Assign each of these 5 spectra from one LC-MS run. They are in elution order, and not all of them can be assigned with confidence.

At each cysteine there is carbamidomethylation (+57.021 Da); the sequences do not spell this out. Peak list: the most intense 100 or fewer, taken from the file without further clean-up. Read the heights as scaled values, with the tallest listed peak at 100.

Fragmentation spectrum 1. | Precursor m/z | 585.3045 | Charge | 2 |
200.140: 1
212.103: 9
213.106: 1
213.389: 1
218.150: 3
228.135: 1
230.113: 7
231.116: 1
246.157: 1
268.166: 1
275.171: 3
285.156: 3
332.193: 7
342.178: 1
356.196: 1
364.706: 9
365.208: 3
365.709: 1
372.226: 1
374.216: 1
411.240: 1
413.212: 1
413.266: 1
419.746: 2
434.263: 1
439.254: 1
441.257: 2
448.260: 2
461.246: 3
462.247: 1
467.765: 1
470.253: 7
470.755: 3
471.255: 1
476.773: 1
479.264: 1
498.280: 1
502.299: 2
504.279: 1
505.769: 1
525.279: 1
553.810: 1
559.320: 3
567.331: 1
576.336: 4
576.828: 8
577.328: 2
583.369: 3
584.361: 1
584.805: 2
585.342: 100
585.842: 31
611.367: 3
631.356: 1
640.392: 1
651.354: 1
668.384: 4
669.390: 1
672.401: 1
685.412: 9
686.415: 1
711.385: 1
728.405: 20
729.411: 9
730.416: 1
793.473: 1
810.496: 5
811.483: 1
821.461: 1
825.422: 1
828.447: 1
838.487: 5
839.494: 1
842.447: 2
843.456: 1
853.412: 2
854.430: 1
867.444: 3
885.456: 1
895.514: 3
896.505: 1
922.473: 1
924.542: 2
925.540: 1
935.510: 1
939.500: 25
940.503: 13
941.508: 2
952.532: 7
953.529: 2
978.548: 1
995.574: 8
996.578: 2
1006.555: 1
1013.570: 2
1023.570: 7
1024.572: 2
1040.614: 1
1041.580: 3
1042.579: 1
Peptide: TQPNPK[Acetyl]SQAR at M+1
Match confidence: fairly confident, 90%
Could also be: none found
Elemental formula: C48H81N17O17 | Intensity explained: 31% | Cleavages seen: 7 of 9 | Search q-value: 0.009
Annotated peaks: 246.157: y2 | 374.216: y3 | 461.246: y4 | 631.356: y5 | 728.405: y6 | 364.706: y6++ | 842.447: y7 | 939.500: y8 | 470.253: y8++ | 230.113: b2 | 356.196: y6-NH3++ | 825.422: y7-NH3 | 413.212: y7-NH3++ | 922.473: y8-NH3 | 525.279: y9-H2O++ | 212.103: b2-H2O | 584.805: precursor++ | 479.264: internal-PNPK[Acetyl] | 213.106: b2-H2O iso1 | 231.116: b2 iso1 | 365.208: y6++ iso1 | 365.709: y6++ iso2 | 462.247: y4 iso1 | 470.755: y8++ iso1 | 471.255: y8++ iso2 | 729.411: y6 iso1 | 730.416: y6 iso2 | 843.456: y7 iso1 | 940.503: y8 iso1 | 941.508: y8 iso2

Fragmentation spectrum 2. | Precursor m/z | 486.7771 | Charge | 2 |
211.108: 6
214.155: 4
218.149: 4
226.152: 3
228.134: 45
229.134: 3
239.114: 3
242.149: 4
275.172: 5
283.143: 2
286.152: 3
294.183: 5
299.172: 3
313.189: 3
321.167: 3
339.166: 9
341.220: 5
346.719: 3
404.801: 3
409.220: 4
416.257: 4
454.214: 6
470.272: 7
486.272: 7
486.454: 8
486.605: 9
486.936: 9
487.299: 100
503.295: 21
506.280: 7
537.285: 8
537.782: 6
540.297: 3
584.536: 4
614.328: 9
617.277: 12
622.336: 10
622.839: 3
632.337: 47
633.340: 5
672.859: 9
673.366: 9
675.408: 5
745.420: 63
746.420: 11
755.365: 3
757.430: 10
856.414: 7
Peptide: NIIEEKAR
Match confidence: tentative, 55%
Could also be: anything else, tentative, 45%
Annotated peaks: 503.295: y4 | 632.337: y5 | 745.420: y6 | 228.134: b2 | 341.220: b3 | 614.328: y5-H2O | 211.108: b2-NH3 | 633.340: y5 iso1 | 746.420: y6 iso1

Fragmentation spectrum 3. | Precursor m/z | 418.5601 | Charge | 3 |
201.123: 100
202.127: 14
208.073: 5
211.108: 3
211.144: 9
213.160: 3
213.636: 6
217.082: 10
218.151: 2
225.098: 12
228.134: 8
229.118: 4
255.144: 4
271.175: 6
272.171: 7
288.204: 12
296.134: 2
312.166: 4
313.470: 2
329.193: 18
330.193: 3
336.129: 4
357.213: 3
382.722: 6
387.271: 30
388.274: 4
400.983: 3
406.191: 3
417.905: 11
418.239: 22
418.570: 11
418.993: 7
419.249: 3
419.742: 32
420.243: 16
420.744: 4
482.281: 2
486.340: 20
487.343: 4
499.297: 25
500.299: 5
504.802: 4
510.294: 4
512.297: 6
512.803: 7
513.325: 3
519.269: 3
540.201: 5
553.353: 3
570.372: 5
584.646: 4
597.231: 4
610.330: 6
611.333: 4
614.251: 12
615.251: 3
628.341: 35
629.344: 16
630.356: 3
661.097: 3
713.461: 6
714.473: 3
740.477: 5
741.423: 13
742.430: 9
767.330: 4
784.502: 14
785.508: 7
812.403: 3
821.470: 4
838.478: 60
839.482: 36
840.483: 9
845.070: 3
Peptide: DESHAGK[Acetyl]VVLR at M+1
Match confidence: confident, 99%
Could also be: none found
Elemental formula: C53H89N17O18 | Intensity explained: 18% | Cleavages seen: 7 of 10 | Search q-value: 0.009
Annotated peaks: 288.204: y2 | 387.271: y3 | 486.340: y4 | 713.461: y6 | 784.502: y7 | 504.802: y9++ | 540.201: b5 | 597.231: b6 | 767.330: b7 | 271.175: y2-NH3 | 217.082: a2 | 296.134: internal-SHA | 388.274: y3 iso1 | 487.343: y4 iso1 | 785.508: y7 iso1

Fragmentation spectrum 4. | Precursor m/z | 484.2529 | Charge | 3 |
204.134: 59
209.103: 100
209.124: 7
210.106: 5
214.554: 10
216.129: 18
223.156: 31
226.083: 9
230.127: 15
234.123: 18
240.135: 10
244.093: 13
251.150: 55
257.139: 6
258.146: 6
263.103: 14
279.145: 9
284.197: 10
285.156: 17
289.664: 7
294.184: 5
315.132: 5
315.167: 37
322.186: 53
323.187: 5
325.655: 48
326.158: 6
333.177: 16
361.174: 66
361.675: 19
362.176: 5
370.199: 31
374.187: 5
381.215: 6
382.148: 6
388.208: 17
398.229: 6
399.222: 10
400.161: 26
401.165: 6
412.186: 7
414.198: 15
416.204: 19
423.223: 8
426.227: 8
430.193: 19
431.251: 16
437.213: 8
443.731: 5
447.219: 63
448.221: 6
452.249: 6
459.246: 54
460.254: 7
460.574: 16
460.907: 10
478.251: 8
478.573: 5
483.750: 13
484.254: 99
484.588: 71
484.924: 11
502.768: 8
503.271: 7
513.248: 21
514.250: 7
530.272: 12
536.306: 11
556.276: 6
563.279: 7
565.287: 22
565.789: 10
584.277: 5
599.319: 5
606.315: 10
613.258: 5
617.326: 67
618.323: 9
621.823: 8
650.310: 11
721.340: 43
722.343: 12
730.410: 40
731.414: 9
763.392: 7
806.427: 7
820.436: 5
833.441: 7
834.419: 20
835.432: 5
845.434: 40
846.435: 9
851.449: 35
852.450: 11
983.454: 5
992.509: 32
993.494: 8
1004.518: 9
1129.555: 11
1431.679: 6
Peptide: SQVTKSVDFHFR
Match confidence: tentative, 45%
Could also be: anything else, tentative, 55%
Annotated peaks: 322.186: y2 | 459.246: y3 | 230.127: y3++ | 606.315: y4 | 721.340: y5 | 361.174: y5++ | 315.167: b3 | 730.410: b7 | 845.434: b8 | 423.223: b8++ | 992.509: b9 | 1129.555: b10 | 565.287: b10++ | 556.276: b10-H2O++ | 478.251: precursor-H2O+++ | 478.573: precursor-NH3+++ | 484.254: precursor+++ | 400.161: internal-DFH | 323.187: y2 iso1 | 361.675: y5++ iso1 | 362.176: y5++ iso2 | 401.165: internal-DFH iso1 | 460.254: y3 iso1 | 484.588: precursor+++ iso1 | 484.924: precursor+++ iso2 | 565.789: b10++ iso1 | 722.343: y5 iso1 | 731.414: b7 iso1 | 846.435: b8 iso1

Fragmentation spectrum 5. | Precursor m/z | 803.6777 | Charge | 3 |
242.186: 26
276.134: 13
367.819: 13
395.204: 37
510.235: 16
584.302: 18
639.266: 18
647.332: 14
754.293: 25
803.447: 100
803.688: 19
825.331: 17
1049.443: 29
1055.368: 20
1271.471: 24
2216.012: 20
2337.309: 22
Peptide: K[Acetyl]VVDYSQFQESDDADEDYGR at M+1
Match confidence: fairly confident, 90%
Could also be: none found
Elemental formula: C102H146N26O42 | Intensity explained: 49% | Cleavages seen: 8 of 19 | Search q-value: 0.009
Annotated peaks: 395.204: y3 | 510.235: y4 | 639.266: y5 | 754.293: y6 | 825.331: y7 | 1055.368: y9 | 1271.471: y11 | 647.332: b5 | 242.186: a2 | 276.134: internal-QF

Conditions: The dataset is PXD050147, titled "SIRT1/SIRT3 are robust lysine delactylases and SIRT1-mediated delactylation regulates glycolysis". Sample species: Homo sapiens. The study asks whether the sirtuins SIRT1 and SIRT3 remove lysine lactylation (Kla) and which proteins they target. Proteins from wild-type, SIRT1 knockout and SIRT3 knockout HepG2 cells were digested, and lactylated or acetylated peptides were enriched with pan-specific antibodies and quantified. HepG2 cell lysates were digested in solution with trypsin. Peptides were enriched with pan anti-Kla or pan anti-Kac antibody beads in NETN buffer, eluted with 0.1% TFA, and analysed label-free on a Q Exactive HF. Experimental condition: strain: HepG2; material: cells; health: hepatoblastoma; genotype: wild type; extract: lysine acetylation peptide enrichment (pan anti-Kac). Protease for the digest: trypsin. Spectra were recorded on Q Exactive HF using HCD fragmentation.